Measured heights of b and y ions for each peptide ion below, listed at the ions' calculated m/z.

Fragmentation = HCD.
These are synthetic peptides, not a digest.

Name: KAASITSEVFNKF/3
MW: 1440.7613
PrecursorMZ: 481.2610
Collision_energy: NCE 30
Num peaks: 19
166.086 73 y1
271.176 6 b3
278.150 11 y4²⁺
286.674 6 b6²⁺
294.181 51 y2
327.684 10 y5²⁺
358.208 23 b4
408.224 48 y3
444.245 6 b9²⁺
471.293 79 b5
555.293 100 y4
572.340 28 b6
638.848 7 b12²⁺
654.361 51 y5
659.372 25 b7
783.404 15 y6
788.415 70 b8
870.436 26 y7
887.483 10 b9

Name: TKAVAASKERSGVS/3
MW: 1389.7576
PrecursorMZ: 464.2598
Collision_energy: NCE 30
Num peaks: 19
106.050 5 y1
230.150 15 b2
301.187 4 b3
381.709 3 y7²⁺
425.225 5 y8²⁺
460.743 10 y9²⁺
496.262 19 y10²⁺
505.273 3 y5
545.796 14 y11²⁺
581.315 100 y12²⁺
593.831 3 b12²⁺
629.362 4 b7
634.315 13 y6
643.365 4 b13²⁺
645.362 10 y13²⁺
762.410 5 y7
849.442 9 y8
920.480 5 y9
991.517 9 y10

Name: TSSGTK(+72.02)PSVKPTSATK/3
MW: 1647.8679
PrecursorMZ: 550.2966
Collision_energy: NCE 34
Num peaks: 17
147.113 40 y1
189.087 23 b2
248.160 10 y2
302.669 4 y6²⁺
507.277 5 y5
508.293 29 y10²⁺
604.330 41 y6
608.351 14 y11²⁺
658.875 8 y12²⁺
687.385 10 y13²⁺
730.901 19 y14²⁺
731.357 9 b7
732.425 8 y7
774.417 10 y15²⁺
918.525 7 y9
1015.578 100 y10
1215.694 4 y11